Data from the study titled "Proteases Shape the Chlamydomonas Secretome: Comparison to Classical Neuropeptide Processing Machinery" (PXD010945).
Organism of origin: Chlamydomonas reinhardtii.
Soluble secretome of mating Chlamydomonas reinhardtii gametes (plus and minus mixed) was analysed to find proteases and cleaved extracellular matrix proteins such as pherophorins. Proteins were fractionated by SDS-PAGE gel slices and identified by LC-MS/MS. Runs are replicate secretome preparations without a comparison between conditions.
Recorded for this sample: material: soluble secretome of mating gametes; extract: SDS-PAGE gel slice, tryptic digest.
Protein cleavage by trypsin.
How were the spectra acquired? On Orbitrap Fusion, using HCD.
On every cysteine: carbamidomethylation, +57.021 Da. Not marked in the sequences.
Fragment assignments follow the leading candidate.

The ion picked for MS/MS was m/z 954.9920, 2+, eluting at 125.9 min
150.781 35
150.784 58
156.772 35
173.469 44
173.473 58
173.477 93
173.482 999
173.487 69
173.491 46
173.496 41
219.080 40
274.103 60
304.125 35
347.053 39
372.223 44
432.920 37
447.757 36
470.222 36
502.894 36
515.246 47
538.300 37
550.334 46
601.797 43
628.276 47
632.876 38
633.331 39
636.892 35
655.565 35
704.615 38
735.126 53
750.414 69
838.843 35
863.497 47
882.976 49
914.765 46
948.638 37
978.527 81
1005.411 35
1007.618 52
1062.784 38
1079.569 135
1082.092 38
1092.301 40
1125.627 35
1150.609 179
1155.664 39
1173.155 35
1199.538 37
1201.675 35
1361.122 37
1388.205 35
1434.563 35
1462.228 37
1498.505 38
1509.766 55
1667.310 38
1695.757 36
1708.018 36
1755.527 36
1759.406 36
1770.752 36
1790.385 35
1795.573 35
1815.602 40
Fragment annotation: 550.334: y4, 750.414: y6, 863.497: y7, 978.527: y8, 1079.569: y9, 1150.609: y10, 1509.766: y13, 515.246: b6, 628.276: b7-H2O
Sequence: AGLSADMLATDLAEYLVR 90%
PTMs: none; Calculated mass: 1907.9663 Da; Error: +1.7 ppm; Cleavages seen: 8 of 17; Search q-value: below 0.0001; Measured neutral mass: 1907.969 Da; Stretches of unproven order: A1-A5, M7-L8, A13-E14, Y15-R18